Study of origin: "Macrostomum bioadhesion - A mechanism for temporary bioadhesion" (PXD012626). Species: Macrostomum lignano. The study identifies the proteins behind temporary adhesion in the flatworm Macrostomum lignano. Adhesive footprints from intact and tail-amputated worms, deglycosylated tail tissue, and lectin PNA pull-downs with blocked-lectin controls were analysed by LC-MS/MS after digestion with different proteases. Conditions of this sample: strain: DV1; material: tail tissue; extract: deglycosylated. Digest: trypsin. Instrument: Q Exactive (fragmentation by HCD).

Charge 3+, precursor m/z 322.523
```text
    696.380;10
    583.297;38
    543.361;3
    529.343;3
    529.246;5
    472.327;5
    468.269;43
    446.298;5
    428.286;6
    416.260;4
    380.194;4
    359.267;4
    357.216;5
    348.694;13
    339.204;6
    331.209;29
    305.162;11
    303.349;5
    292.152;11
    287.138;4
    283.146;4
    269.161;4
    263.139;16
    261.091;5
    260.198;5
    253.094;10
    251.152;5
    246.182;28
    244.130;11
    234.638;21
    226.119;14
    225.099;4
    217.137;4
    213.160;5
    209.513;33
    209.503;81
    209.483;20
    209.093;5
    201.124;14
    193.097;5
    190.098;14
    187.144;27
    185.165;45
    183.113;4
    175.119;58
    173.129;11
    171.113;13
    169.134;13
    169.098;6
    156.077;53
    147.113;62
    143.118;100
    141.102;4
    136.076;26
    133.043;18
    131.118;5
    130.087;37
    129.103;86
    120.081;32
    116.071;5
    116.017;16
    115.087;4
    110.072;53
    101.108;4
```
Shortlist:
- GLVLDHGVR (prob. 0.99)
Modifications: none; Molecular formula: C42H72N14O12; Calculated monoisotopic mass: 964.5454 Da; Share of listed intensity explained: 33%; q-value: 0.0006; Residues the ladder does not order: G1-L2, G7-V8
Interpreted peaks:
110.072  immonium H
143.118  a2
171.113  b2
175.119  y1
234.638  y4++
283.146  y5-H2O++
292.152  y5++
331.209  y3
348.694  y6++
468.269  y4
583.297  y5
696.380  y6